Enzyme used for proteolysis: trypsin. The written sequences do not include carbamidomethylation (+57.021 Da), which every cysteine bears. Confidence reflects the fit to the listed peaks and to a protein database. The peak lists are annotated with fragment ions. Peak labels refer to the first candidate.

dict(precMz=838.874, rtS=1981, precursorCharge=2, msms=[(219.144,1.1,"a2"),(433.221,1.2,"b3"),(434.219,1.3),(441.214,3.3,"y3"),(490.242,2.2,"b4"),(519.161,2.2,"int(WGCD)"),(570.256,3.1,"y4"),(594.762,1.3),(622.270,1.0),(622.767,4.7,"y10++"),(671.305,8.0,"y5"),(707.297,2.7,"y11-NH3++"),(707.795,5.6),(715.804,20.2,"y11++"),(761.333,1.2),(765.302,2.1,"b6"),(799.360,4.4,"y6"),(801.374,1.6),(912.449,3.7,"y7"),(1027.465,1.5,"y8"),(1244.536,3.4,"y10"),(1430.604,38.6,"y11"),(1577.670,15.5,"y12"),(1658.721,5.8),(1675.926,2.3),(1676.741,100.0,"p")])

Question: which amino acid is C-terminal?
The residue is arginine (R).

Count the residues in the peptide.
13 residues long.

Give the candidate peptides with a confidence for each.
{"VFWGCDLQTEHER": "confident, 99%"}

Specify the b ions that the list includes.
b3, b4 and b6.